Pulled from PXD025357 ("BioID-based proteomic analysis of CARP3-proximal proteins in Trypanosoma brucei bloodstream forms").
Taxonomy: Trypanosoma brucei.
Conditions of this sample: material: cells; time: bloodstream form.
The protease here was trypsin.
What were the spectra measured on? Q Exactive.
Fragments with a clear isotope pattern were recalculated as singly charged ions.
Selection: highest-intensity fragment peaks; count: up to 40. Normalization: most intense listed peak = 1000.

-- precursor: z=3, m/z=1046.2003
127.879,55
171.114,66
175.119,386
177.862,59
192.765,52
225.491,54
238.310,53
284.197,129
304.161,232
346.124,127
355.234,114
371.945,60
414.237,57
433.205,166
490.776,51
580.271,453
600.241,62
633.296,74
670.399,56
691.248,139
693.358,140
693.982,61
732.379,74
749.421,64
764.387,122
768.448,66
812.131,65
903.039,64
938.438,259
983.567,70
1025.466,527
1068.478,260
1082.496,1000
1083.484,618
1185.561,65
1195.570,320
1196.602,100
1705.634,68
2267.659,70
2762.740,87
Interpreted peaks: 171.114 [b2], 175.119 [y1], 284.197 [b3], 304.161 [y2], 346.124 [int(TED)], 355.234 [b4], 414.237 [int(VVQS)], 433.205 [y3], 580.271 [y4], 693.358 [y5], 764.387 [y6], 768.448 [b9], 938.438 [y7], 983.567 [b11], 1025.466 [y8], 1082.496 [y9], 1195.570 [y10]
Best candidate: VALATGGVVQSTVSNITEDVLGSC[Propionamide]ALFEER
How sure: fairly confident
Mods: propionamide on C24
Formula: C134H222N36O48S
Monoisotopic mass: 3135.5758 Da
Mass error: +1.0 ppm
Matched intensity: 65%
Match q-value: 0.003
Protein: T-complex protein 1 subunit eta (Tb09.211.2570, Q38DP9)
Protein positions: 320-349
Observed mass: 3135.579 Da